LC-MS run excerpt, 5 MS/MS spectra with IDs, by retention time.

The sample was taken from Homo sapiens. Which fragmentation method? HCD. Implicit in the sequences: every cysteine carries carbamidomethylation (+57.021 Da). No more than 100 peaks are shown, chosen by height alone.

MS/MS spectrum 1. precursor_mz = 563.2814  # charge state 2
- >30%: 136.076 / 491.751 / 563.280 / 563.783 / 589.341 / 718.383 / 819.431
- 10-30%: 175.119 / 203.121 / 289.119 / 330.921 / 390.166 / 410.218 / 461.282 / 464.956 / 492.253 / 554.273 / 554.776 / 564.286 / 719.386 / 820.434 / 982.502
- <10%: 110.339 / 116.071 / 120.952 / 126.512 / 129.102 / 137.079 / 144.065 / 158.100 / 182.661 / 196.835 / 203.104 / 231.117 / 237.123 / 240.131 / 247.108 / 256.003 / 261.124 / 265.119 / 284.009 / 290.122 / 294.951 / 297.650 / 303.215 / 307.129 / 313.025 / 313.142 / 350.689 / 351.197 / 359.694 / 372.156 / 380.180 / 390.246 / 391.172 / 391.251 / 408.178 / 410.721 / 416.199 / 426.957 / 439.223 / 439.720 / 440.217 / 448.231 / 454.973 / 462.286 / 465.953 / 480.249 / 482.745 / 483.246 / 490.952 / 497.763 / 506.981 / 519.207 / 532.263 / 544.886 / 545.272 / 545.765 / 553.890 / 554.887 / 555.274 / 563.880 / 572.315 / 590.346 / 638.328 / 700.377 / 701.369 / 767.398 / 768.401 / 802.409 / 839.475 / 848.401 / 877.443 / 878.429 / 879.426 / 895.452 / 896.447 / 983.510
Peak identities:
116.071: a1
136.076: immonium Y
137.079: immonium Y M+1
144.065: b1
175.119: y1
237.123: int. YT-CO
247.108: int. YT-H2O
265.119: int. YT
289.119: b2-H2O
290.122: b2-H2O M+1
303.215: y2
307.129: b2
350.689: y6-H2O^2+
359.694: y6^2+
380.180: a3
390.166: b3-H2O
390.246: y3
391.172: b3-H2O M+1
391.251: y3 M+1
408.178: b3
410.218: y7^2+
410.721: y7^2+ M+1
461.282: y4
462.286: y4 M+1
482.745: y8-H2O^2+
483.246: y8-H2O^2+ M+1
491.751: y8^2+
492.253: y8^2+ M+1
519.207: b4-H2O
554.273: p-H2O^2+
554.776: p-H2O^2+ M+1
555.274: p-H2O^2+ M+2
563.280: p^2+
563.783: p^2+ M+1
564.286: p^2+ M+2
572.315: y5-NH3
589.341: y5
590.346: y5 M+1
700.377: y6-H2O
718.383: y6
719.386: y6 M+1
802.409: y7-NH3
819.431: y7
820.434: y7 M+1
982.502: y8
983.510: y8 M+1
Sequence: [Acetyl]-TYTEQASKR
Estimated confidence: almost certain
Monoisotopic mass: 1124.5462 Da
Source protein: Dynein axonemal heavy chain 6 (DNAH6, Q9C0G6)
Species: Homo sapiens
Residues the ladder does not order: none

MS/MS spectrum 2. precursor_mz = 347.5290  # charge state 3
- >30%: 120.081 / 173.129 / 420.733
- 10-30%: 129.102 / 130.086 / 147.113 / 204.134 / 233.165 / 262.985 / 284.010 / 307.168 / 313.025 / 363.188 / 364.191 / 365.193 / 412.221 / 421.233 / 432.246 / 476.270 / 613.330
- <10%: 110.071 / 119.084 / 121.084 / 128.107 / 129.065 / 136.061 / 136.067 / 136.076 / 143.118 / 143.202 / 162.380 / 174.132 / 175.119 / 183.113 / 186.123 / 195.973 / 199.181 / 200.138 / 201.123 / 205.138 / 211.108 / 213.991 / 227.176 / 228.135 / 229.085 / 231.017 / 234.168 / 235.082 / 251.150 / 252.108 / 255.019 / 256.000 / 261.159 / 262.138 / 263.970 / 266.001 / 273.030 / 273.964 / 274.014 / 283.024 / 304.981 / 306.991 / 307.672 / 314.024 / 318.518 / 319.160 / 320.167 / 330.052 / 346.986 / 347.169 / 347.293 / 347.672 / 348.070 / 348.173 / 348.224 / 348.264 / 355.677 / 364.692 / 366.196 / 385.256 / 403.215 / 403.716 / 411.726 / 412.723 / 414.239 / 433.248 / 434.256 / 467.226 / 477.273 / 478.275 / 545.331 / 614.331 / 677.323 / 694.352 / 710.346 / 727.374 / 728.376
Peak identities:
110.071: immonium H
129.102: y1-H2O
130.086: y1-NH3
147.113: y1
173.129: a2
174.132: a2 M+1
183.113: b2-H2O
199.181: int. LL-CO
200.138: int. LN-CO
201.123: b2
227.176: int. LL
228.135: int. LN
251.150: int. HL
252.108: int. NH
262.138: y2
307.168: y5^2+
307.672: y5^2+ M+1
318.518: y8^3+
355.677: y6-NH3^2+
363.188: y3
364.191: y6^2+
364.692: y6^2+ M+1
365.193: int. LNH
366.196: int. LNH M+1
411.726: y7-H2O^2+
412.221: y7-NH3^2+
412.723: y7-NH3^2+ M+1
420.733: y7^2+
421.233: y7^2+ M+1
467.226: int. HLTD
476.270: y4
478.275: int. LLNH
613.330: y5
614.331: y5 M+1
710.346: y6-NH3
727.374: y6
728.376: y6 M+1
Sequence: SLLNHLTDK
Estimated confidence: almost certain
Monoisotopic mass: 1039.5662 Da
Source protein: Dynein axonemal heavy chain 6 (DNAH6, Q9C0G6)
Species: Homo sapiens
Residues the ladder does not order: none

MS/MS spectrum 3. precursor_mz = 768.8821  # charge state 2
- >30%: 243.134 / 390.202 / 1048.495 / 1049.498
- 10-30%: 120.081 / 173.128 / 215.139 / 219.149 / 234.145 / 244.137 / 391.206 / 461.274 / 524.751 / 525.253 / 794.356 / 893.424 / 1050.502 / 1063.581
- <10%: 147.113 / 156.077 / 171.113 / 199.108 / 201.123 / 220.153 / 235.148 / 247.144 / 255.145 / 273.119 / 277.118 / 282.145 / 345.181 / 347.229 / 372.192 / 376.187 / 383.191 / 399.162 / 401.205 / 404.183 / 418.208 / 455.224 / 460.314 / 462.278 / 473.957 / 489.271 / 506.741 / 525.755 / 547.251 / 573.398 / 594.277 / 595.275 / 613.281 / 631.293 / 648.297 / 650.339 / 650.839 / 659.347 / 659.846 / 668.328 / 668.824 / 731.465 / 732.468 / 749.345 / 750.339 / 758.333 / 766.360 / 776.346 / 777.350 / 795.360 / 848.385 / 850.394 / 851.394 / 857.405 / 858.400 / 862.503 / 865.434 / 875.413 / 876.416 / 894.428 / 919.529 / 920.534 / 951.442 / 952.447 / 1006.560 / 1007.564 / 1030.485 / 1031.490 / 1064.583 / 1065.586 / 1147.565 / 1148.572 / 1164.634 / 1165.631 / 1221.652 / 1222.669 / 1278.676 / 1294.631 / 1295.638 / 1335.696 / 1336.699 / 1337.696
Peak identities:
120.081: immonium F
156.077: y1
171.113: int. PT-CO
199.108: int. PT
215.139: a2
219.149: int. FV-CO
220.153: int. FV-CO M+1
243.134: b2
244.137: b2 M+1
247.144: int. FV
255.145: y2
277.118: int. EF
372.192: b3-H2O
376.187: int. EFV
390.202: b3
391.206: b3 M+1
401.205: int. PTTT
418.208: y3
461.274: a4
462.278: a4 M+1
489.271: b4
524.751: y9^2+
525.253: y9^2+ M+1
525.755: y9^2+ M+2
547.251: y4
631.293: int. PTTTTE
648.297: y5
749.345: y6
850.394: y7
851.394: y7 M+1
951.442: y8
952.447: y8 M+1
1030.485: y9-H2O
1031.490: y9-H2O M+1
1048.495: y9
1049.498: y9 M+1
1050.502: y9 M+2
1147.565: y10
1148.572: y10 M+1
1294.631: y11
1295.638: y11 M+1
Sequence: LEFVPTTTTEYVH
Estimated confidence: almost certain
Monoisotopic mass: 1535.7508 Da
Source protein: Dynein axonemal heavy chain 6 (DNAH6, Q9C0G6)
Species: Homo sapiens
Residues the ladder does not order: L1-E2

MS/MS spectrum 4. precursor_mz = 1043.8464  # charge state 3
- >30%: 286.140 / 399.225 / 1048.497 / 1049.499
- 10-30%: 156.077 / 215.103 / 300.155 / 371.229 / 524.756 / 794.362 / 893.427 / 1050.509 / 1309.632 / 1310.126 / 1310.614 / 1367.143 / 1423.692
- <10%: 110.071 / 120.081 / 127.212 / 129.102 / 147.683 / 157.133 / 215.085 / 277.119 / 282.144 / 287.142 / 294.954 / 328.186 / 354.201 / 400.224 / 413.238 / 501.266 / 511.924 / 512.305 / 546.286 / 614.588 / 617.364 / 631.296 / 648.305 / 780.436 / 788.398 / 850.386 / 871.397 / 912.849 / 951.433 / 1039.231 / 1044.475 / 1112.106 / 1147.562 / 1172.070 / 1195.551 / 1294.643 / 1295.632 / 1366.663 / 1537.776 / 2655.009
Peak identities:
110.071: immonium H
120.081: immonium F
156.077: y1
215.103: b2
277.119: int. FE
286.140: b3
287.142: b3 M+1
300.155: int. DAI
371.229: a4
399.225: b4
400.224: b4 M+1
413.238: int. DAII
512.305: b5
524.756: y9^2+
631.296: int. PTTTTE
648.305: y5
788.398: b14-H2O^2+
850.386: y7
951.433: y8
1048.497: y9
1049.499: y9 M+1
1050.509: y9 M+2
1147.562: y10
1294.643: y11
1309.632: y22^2+
1310.126: y22^2+ M+1
1423.692: y12
Sequence: VDAIIFEAQDAEYKLEFVPTTTTEYVH
Estimated confidence: highly likely
Monoisotopic mass: 3128.5230 Da
Source protein: Dynein axonemal heavy chain 6 (DNAH6, Q9C0G6)
Species: Homo sapiens
Residues the ladder does not order: V1-D2, F6-L15, T23-V26

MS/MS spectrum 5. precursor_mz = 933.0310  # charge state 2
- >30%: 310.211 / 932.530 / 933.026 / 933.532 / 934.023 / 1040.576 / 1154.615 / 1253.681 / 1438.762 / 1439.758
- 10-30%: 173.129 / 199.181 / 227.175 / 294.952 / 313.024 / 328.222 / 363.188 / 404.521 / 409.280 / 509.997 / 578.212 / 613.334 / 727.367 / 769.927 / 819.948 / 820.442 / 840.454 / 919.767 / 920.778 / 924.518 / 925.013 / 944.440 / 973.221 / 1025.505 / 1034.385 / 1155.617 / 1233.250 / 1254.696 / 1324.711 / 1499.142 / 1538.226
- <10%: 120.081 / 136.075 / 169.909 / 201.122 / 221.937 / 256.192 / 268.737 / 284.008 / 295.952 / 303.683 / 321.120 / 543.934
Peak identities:
173.129: int. TV-CO
199.181: a2
201.122: int. TV
227.175: b2
310.211: b3-H2O
328.222: b3
363.188: y3
409.280: b4-H2O
613.334: y5
727.367: y6
819.948: y15^2+
840.454: y7
924.518: p-NH3^2+
925.013: p-NH3^2+ M+1
933.026: p^2+
933.532: p^2+ M+1
1040.576: y9
1154.615: y10
1155.617: y10 M+1
1253.681: y11
1324.711: y12
1438.762: y13
1439.758: y13 M+1
Sequence: ILTVNAVNSLLNHLTDK
Estimated confidence: almost certain
Monoisotopic mass: 1864.0418 Da
Source protein: Dynein axonemal heavy chain 6 (DNAH6, Q9C0G6)
Species: Homo sapiens
Residues the ladder does not order: S9-L10, H13-L14, T15-K17